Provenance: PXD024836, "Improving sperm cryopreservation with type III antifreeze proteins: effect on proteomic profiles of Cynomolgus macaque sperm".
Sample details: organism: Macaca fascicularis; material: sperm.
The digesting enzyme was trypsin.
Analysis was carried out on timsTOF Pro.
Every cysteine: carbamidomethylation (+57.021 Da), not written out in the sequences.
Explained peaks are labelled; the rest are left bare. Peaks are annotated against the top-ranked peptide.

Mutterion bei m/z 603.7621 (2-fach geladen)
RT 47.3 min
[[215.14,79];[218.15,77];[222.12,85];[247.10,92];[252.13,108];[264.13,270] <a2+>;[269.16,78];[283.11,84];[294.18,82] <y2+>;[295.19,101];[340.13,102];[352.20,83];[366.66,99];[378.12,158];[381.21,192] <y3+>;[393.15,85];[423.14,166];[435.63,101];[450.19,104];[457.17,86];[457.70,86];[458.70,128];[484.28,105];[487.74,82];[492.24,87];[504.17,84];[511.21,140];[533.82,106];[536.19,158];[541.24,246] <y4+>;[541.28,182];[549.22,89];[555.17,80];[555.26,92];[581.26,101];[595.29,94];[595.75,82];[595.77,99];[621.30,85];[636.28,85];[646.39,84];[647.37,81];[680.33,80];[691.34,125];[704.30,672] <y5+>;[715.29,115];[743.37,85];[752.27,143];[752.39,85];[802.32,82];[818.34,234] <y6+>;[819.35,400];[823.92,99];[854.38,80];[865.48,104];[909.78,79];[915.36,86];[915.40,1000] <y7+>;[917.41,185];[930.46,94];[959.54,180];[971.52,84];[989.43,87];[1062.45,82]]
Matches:
* QYPNYCSFK - 0.99
Error: -6.5 ppm; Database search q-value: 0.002; Neutral mass: 1205.510 Da; Order taken from the database: Q1-Y2, F8-K9